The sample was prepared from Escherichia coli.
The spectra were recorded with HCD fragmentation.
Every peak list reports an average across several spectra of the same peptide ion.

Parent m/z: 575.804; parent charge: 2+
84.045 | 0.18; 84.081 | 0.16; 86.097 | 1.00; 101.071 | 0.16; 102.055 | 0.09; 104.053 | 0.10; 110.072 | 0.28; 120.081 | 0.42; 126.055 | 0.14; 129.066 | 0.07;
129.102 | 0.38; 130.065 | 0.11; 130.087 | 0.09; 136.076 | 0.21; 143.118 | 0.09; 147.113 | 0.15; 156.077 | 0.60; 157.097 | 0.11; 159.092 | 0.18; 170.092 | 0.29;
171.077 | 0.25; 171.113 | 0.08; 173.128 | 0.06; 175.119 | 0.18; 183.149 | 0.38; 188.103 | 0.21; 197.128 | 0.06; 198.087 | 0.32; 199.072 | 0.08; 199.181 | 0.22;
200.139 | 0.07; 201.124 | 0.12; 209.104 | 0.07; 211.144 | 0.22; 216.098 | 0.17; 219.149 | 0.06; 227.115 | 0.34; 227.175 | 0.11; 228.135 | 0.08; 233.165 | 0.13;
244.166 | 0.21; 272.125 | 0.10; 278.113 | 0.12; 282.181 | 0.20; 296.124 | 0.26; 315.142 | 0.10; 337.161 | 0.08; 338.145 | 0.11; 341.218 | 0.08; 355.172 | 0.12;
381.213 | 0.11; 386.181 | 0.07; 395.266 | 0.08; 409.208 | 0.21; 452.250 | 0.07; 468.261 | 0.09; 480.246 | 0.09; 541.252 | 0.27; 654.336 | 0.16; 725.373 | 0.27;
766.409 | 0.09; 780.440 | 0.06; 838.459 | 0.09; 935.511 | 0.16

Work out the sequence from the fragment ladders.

Precursor neutral mass is 1149.593 Da (m/z 575.804, charge state 2+).

Reading from the C-terminal end, the y series starts at water plus a proton (19.018):
y1 156.077: +137.059 = H
y2 227.115: +71.038 = A
y3 355.172: +128.057 = Q
y4 541.252: +186.080 = W
y5 654.336: +113.084 = L/I
y6 725.373: +71.037 = A
y7 838.459: +113.086 = L/I
y8 935.511: +97.052 = P
MH+ exceeds the last y ion by 215.09, corresponding to a gap that fits N + T, or Q + S (order open)

Partial sequence: [215.09]PLALWQAH. Any L could be I.

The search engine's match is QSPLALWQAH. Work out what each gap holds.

215.09 = QS (calculated 215.091)
Its calculated mass is 1149.593 Da, and the precursor gives 1149.593.

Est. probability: 99%
Fragment matches: {"86.097": "imm. L/I", "156.077": "y1+", "183.149": "internal-PL-CO", "227.115": "y2+", "198.087": "b2-H2O+", "110.072": "imm. H", "541.252": "y4+", "725.373": "y6+", "296.124": "b3-NH3+", "211.144": "internal-PL", "188.103": "a2+", "409.208": "b4-NH3+", "282.181": "internal-PLA", "159.092": "imm. W", "84.045": "imm. Q-NH3", "216.098": "b2+", "935.511": "y8+", "101.071": "a1+", "654.336": "y5+", "355.172": "y3+", "338.145": "y3-NH3+", "315.142": "internal-WQ", "838.459": "y7+", "480.246": "b5-NH3+", "468.261": "y8++", "199.072": "b2-NH3+", "395.266": "internal-PLAL", "337.161": "y3-H2O+", "209.104": "y2-H2O+", "386.181": "internal-WQA"}